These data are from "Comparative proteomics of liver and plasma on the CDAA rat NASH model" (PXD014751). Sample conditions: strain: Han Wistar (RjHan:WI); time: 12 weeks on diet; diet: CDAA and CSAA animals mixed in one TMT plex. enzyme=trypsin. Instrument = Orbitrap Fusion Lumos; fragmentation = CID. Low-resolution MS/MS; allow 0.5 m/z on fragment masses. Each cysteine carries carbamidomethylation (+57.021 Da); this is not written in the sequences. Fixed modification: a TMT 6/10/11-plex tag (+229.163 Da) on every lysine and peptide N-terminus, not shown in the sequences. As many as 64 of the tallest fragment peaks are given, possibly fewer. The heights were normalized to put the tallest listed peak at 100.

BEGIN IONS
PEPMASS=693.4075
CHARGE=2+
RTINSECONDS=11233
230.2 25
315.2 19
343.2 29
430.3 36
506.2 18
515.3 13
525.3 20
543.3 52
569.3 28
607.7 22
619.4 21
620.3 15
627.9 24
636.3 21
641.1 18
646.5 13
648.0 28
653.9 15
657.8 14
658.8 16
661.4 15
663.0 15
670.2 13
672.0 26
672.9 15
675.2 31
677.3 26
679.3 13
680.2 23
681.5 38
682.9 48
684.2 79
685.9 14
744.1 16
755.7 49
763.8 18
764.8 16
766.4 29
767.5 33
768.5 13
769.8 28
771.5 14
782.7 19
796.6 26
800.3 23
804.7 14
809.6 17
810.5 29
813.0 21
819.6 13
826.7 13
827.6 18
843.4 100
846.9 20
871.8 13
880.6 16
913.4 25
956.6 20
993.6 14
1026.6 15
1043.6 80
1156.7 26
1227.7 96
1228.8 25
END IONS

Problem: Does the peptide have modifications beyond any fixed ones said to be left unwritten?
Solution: No reportable modification.

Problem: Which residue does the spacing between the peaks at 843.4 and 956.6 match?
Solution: The residue matching the gap of 113.2 is leucine or isoleucine (L/I), residue mass 113.1.

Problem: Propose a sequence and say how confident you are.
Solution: LSLPCILNAR
Chance of being right: 99%
Also possible: none in contention

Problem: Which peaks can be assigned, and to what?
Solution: 315.2 a1+, 343.2 b1+, 430.3 b2+, 515.3 a3+, 525.3 b3-H2O+, 543.3 b3+, 569.3 y5-NH3+, 684.2 precursor-H2O++, 800.3 b5+, 843.4 y7+, 913.4 b6+, 956.6 y8+, 1026.6 b7+, 1043.6 y9+